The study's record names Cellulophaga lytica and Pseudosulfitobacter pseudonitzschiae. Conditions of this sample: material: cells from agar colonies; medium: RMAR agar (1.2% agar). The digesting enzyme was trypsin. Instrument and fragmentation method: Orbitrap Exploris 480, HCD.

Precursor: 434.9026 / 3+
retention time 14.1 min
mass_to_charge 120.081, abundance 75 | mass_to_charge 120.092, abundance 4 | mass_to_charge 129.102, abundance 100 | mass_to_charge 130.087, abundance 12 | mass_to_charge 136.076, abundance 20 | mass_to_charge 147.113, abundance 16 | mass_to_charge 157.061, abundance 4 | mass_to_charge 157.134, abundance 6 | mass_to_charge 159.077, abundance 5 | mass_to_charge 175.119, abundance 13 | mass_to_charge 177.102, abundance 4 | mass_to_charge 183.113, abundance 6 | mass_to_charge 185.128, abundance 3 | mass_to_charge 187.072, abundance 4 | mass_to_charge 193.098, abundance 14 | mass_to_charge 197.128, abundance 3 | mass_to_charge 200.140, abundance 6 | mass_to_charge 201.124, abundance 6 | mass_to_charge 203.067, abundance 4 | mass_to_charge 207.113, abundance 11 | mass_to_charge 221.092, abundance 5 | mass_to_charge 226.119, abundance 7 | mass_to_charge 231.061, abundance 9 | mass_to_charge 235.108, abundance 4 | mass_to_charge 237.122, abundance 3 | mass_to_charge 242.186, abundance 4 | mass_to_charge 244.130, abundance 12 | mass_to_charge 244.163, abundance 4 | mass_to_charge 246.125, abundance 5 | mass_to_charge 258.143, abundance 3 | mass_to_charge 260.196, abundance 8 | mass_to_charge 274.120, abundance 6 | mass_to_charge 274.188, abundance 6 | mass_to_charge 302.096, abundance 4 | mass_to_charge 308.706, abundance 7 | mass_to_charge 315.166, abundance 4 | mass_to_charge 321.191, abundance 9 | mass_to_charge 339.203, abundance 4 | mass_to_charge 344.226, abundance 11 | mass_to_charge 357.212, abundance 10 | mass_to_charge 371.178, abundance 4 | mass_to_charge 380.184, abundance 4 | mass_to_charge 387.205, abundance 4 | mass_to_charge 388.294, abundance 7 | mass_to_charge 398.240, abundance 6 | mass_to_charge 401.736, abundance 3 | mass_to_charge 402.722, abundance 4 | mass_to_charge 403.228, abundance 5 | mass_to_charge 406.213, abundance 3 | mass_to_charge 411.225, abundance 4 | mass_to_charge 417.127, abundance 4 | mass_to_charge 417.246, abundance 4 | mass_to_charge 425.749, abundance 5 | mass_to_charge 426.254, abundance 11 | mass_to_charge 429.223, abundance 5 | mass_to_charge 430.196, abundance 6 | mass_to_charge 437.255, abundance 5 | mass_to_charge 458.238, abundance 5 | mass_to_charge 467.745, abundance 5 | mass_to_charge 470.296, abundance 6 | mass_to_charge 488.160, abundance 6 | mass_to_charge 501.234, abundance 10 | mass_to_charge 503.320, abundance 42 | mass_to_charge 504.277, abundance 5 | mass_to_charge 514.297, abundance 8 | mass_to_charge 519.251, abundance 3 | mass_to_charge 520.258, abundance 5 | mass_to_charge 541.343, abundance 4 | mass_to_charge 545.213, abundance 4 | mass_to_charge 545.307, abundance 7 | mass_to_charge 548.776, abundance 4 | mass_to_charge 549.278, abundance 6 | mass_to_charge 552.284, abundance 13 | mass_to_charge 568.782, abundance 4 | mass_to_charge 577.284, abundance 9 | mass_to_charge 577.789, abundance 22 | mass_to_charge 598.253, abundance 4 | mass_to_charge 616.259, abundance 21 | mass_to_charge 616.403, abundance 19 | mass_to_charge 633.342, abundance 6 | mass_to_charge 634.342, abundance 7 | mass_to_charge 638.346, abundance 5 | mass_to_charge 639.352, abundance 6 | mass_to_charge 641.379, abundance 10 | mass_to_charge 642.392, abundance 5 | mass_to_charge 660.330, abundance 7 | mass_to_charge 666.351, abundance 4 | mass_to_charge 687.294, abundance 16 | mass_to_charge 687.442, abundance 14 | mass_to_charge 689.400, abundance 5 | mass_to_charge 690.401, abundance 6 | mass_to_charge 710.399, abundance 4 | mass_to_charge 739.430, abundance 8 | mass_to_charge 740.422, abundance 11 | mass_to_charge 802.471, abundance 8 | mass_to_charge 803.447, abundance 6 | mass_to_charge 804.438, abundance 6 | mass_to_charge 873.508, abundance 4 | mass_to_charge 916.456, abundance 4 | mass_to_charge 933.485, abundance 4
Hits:
* AKDDADALDKIK (prob. 0.99)
PTMs: none
Precursor mass error: +2.5 ppm
Share of listed intensity explained: 43%
Cleavages seen: 11 of 11
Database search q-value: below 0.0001
Organism: Cellulophaga lytica
Neutral mass: 1301.686 Da
Residues the ladder does not order: none
Annotated peaks:
| m/z | ion |
|---|---|
| 129.102 | y1-H2O |
| 130.087 | y1-NH3 |
| 147.113 | y1 |
| 183.113 | b2-NH3 |
| 200.140 | b2 |
| 242.186 | y2-H2O |
| 260.196 | y2 |
| 302.096 | internal DDA |
| 308.706 | y5²⁺ |
| 315.166 | b3 |
| 344.226 | y6²⁺ |
| 357.212 | internal LDK |
| 388.294 | y3 |
| 401.736 | y7²⁺ |
| 411.225 | y11³⁺ |
| 417.127 | internal DDAD |
| 429.223 | p-NH3³⁺ |
| 430.196 | b4 |
| 437.255 | y8²⁺ |
| 470.296 | internal LDKI |
| 501.234 | b5 |
| 503.320 | y4 |
| 552.284 | y10²⁺ |
| 598.253 | b6-H2O |
| 616.259 | b6 |
| 616.403 | y5 |
| 687.294 | b7 |
| 687.442 | y6 |
| 802.471 | y7 |
| 873.508 | y8 |